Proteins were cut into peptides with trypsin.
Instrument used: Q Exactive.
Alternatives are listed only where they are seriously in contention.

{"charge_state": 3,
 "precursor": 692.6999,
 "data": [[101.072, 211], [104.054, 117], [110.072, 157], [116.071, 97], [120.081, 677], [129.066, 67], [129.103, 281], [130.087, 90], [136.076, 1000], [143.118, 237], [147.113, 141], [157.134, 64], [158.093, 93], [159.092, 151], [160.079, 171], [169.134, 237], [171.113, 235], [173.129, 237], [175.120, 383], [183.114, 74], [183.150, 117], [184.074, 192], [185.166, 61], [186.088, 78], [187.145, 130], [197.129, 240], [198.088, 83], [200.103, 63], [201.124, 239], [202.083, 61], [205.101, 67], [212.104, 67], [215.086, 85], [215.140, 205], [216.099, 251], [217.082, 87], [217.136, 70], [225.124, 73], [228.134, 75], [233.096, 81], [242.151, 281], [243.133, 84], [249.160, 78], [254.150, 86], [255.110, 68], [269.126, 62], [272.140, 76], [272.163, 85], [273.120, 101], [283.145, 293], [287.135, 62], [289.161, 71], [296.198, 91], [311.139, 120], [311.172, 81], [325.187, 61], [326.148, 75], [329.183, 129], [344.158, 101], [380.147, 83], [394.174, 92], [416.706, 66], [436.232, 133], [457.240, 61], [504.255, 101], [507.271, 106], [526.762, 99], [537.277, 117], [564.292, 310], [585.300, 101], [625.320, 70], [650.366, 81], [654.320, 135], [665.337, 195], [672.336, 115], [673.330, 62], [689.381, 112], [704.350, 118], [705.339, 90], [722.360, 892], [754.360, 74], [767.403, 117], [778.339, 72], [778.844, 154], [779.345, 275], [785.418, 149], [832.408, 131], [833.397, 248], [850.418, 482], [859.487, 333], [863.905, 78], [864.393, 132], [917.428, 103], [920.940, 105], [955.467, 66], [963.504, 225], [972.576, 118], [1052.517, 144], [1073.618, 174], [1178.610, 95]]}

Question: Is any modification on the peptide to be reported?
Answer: No.

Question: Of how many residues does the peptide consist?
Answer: It contains 21 residues.

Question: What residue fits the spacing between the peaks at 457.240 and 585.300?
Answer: That is a gap of 128.060, so it matches glutamine (Q) (residue mass 128.059).

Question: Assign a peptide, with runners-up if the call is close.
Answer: LSGGAAQSLLSQLQGTGAFNR
Probability: 0.99
Other contenders: n/a

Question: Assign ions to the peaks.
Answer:
722.360	y7
120.081	imm. F
850.418	y8
175.120	y1
564.292	y5
216.099	int GTG
833.397	y8-NH3
201.124	b2
173.129	a2
963.504	y9
101.072	imm. Q
665.337	y6
184.074	int SGG-H2O
785.418	b9
654.320	b8-H2O
436.232	y3
832.408	y8-H2O
329.183	int QSL
704.350	y7-H2O
537.277	y10-H2O++
767.403	b9-H2O
672.336	b8
507.271	y4
344.158	int QGTG
585.300	b7
273.120	int SGGA
1178.610	y11
158.093	y1-NH3
705.339	y7-NH3
198.088	int GTG-H2O
311.172	int QSL-H2O
186.088	int GGA
272.140	y2-NH3
183.114	b2-H2O
289.161	y2
416.706	y8-H2O++
200.103	int GAA
269.126	int AQS-H2O
287.135	int AQS
457.240	b6
202.083	int SGG

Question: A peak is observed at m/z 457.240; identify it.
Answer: For m/z 457.240, the assignment is b6: the first 6 residues (LSGGAA), charge 1+.